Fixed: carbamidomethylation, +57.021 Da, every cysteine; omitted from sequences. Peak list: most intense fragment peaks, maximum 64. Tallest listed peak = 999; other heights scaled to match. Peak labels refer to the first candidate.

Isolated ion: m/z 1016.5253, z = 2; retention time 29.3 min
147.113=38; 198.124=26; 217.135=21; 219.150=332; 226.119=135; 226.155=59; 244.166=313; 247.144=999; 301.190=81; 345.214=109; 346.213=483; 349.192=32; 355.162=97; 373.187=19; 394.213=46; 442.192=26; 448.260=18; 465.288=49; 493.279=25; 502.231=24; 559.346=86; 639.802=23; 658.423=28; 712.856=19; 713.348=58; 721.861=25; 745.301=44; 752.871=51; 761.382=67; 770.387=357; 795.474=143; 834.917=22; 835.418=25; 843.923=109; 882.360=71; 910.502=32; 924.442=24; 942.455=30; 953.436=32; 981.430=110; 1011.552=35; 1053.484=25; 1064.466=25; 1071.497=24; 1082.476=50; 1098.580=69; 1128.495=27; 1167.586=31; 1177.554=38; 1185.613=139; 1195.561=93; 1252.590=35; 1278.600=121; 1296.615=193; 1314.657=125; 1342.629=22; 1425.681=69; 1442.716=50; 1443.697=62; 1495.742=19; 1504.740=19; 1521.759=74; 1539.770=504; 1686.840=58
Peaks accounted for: 147.113: y1, 198.124: internal PQ-28, 219.150: a2, 226.119: internal PQ, 226.155: y2-18, 244.166: y2, 247.144: b2, 345.214: y3, 346.213: b3, 355.162: internal PQE, 373.187: internal FPQ, 394.213: internal FVF, 442.192: internal PQES, 465.288: a4, 493.279: b4, 502.231: internal FPQE, 559.346: y5, 712.856: y13-18^2+, 713.348: y13-17^2+, 721.861: y13^2+, 761.382: y14-18^2+, 770.387: y14^2+, 795.474: y7, 834.917: y15-18^2+, 835.418: b15-18^2+, 843.923: y15^2+, 910.502: y8, 1011.552: y9, 1098.580: y10, 1185.613: y11, 1314.657: y12, 1425.681: y13-17, 1442.716: y13, 1521.759: y14-18, 1539.770: y14, 1686.840: y15
ID: VFVFPQESSTDHVTLTPK
Match confidence: 0.99
Modified residues: none; Formula: C93H142N22O29; Share of listed intensity explained: 78%; Cleavages seen: 14 of 17; Neutral mass: 2031.036 Da; Residues whose order the peaks leave open: V1-F2, H12-V13, T14-L15

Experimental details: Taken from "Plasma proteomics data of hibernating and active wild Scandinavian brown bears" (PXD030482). The sample is from Ursus arctos arctos. The peptides result from digestion with trypsin. The measurements used Q Exactive HF as the mass spectrometer and HCD for fragmentation.